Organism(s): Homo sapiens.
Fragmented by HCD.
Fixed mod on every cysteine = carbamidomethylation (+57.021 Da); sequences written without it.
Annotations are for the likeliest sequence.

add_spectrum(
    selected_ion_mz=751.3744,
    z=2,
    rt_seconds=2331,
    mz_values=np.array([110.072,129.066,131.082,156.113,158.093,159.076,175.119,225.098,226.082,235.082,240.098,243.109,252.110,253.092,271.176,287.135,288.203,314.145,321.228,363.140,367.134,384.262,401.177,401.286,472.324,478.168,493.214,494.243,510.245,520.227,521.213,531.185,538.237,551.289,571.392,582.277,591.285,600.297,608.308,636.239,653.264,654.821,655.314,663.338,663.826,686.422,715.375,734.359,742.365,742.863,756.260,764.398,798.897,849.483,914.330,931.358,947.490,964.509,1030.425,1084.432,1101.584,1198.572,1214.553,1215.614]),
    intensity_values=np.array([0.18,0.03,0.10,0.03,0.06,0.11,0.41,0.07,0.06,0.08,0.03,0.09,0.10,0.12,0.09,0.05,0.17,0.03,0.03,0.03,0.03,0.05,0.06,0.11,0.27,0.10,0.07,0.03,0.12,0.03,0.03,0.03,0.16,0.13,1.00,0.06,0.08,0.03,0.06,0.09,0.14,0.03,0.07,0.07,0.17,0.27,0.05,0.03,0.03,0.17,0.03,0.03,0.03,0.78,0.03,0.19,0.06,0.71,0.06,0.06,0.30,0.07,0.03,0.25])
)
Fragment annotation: [(110.072, "imm(H)"), (131.082, "a2"), (158.093, "y1-NH3"), (159.076, "b2"), (175.119, "y1"), (225.098, "int HD-CO"), (243.109, "int QN"), (252.110, "int NH"), (253.092, "int HD"), (271.176, "y2-NH3"), (287.135, "b3"), (288.203, "y2"), (314.145, "int AQN"), (367.134, "int NHD"), (384.262, "y3-NH3"), (401.177, "b4"), (401.286, "y3"), (472.324, "y4"), (510.245, "a5"), (520.227, "b5-H2O"), (521.213, "b5-NH3"), (531.185, "int HDYD"), (538.237, "b5"), (551.289, "y9^2"), (571.392, "y5"), (608.308, "y10^2"), (636.239, "b6-NH3"), (653.264, "b6"), (655.314, "b12-H2O^2"), (663.338, "y11-H2O^2"), (663.826, "y11-NH3^2"), (686.422, "y6"), (742.365, "precursor-H2O^2"), (742.863, "precursor-NH3^2"), (849.483, "y7"), (914.330, "b8-NH3"), (931.358, "b8"), (947.490, "y8-NH3"), (964.509, "y8"), (1030.425, "b9"), (1084.432, "b10-NH3"), (1198.572, "y10-NH3"), (1214.553, "b11"), (1215.614, "y10")]
Sequences that fit:
  SAQNHDYDVALLR (99%)
Calculated monoisotopic mass: 1500.7321 Da
Error: +1.4 ppm
Backbone bonds with an ion: 11 of 12
Taxon: Homo sapiens
Precursor neutral mass: 1500.734 Da